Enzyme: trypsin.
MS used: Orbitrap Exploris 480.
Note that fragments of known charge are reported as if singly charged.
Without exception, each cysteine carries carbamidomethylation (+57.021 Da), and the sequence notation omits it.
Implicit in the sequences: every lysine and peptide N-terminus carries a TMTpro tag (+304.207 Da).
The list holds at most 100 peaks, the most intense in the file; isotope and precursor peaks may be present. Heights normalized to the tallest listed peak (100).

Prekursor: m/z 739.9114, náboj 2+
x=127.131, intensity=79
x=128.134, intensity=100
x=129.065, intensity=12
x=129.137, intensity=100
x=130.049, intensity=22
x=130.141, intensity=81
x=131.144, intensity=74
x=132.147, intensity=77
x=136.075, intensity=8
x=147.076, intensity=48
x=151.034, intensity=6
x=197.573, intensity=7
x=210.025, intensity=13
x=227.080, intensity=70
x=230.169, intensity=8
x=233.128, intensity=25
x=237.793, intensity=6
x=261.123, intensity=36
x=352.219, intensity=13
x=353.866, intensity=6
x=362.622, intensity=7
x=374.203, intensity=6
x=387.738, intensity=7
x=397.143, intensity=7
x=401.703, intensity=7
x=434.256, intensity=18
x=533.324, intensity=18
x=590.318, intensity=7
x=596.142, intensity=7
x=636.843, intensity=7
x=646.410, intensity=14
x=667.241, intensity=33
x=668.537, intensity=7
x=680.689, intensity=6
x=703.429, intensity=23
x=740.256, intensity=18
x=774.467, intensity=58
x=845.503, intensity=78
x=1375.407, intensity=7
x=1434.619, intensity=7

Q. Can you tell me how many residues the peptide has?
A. 12 residues long.

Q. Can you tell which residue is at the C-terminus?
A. Glutamine, Q.

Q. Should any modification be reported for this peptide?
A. Negative.

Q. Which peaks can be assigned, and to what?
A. 147.076: y1 +Q, 374.203: y4 +VGA, 434.256: b1 +E, 533.324: b2 +V, 646.410: b3 +I, 703.429: b4 +G, 774.467: b5 +A, 845.503: b6 +A, 129.065: y1-H2O, 233.128: int PY-CO, 261.123: int PY, 136.075: Imm-Y, 127.131: tag reporter, 128.134: tag reporter, 129.137: tag reporter, 130.141: tag reporter, 131.144: tag reporter, 132.147: tag reporter

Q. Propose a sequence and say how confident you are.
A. EVIGAAPYVGAQ, probability 0.99

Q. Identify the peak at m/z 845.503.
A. m/z 845.503: b6, the first 6 residues (EVIGAA), charge 1+.

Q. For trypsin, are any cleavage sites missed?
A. It has none.

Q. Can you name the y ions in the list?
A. y1 and y4.